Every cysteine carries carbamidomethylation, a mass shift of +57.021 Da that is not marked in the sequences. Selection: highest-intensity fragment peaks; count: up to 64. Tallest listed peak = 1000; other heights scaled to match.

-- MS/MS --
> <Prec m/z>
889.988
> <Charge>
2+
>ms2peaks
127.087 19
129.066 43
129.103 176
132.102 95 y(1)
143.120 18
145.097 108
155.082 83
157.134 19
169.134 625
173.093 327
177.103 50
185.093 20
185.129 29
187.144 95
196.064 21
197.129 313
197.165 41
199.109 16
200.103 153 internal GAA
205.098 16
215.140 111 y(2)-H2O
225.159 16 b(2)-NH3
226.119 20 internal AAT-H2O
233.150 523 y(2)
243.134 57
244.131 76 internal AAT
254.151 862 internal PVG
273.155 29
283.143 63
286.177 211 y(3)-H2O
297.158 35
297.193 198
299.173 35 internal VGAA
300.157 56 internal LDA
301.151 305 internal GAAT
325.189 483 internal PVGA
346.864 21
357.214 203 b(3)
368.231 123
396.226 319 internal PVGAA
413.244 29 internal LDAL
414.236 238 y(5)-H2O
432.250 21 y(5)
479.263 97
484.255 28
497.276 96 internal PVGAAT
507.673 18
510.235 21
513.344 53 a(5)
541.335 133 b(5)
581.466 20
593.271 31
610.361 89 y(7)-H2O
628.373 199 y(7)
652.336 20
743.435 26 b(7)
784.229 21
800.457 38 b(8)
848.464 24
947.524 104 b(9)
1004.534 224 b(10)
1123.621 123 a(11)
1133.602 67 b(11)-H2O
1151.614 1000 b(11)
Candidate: KLDALTTGFGFPVGAATL
Assignment confidence: 0.99
Modifications: none; Formula: C83H131N19O24; Theoretical neutral mass: 1777.9614 Da; Backbone bonds with an ion: 10 of 17; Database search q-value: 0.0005; Specificity: one end was not made by the enzyme

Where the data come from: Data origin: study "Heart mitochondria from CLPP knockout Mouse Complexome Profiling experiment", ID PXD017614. Material from Mus musculus was analysed. Experimental condition: material: heart mitochondria; extract: digitonin, BN-PAGE gel slices. The digest was prepared with trypsin. The mass spectrometer was Q Exactive. Where isotope peaks gave a fragment's charge, it was converted to its singly charged m/z.